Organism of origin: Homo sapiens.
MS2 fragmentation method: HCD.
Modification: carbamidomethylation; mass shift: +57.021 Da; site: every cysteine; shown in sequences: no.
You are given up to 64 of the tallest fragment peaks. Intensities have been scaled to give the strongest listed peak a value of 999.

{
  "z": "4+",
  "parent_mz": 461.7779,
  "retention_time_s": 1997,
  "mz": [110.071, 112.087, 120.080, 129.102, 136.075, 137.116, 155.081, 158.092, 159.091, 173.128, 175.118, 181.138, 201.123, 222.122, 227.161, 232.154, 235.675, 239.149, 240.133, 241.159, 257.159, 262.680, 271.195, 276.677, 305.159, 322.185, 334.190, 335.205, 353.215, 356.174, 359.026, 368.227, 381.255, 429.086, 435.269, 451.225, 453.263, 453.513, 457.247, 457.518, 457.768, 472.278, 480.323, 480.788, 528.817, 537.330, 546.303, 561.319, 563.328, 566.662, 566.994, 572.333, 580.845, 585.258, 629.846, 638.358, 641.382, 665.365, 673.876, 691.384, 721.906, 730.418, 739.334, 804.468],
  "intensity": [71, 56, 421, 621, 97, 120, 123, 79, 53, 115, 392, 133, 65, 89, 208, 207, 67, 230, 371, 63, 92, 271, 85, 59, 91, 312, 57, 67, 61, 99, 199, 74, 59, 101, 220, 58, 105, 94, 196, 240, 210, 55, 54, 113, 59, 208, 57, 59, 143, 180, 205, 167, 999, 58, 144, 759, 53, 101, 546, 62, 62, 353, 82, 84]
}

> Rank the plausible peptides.
1. KQKLADSLRLQQLFR 99%

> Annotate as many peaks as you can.
580.845: y9^2+; 638.358: y10^2+; 673.876: y11^2+; 120.080: b2-18^2+; 175.118: y1; 240.133: b2-17; 730.418: y12^2+; 322.185: y2; 457.518: precursor-17^4+; 239.149: b2-18; 435.269: y3; 457.768: precursor-17^4+ isotope; 537.330: y8^2+; 572.333: y9-17^2+; 629.846: y10-17^2+; 563.328: y4; 173.128: int(SL-28); 480.788: y7^2+; 665.365: y11-17^2+; 257.159: b2; 305.159: y2-17; 804.468: y6; 158.092: y1-17; 368.227: b3-17; 201.123: int(SL); 241.159: b4-17^2+; 691.384: y5; 721.906: y12-17^2+; 276.677: b5-17^2+; 528.817: y8-17^2+; 546.303: y4-17; 334.190: b6-17^2+; 112.087: imm. R-17; 472.278: y7-17^2+; 480.323: b4-18; 641.382: b11^2+

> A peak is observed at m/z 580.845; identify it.
Assignment for m/z 580.845: y9^2+, i.e. the last 9 residues (SLRLQQLFR), charge 2+.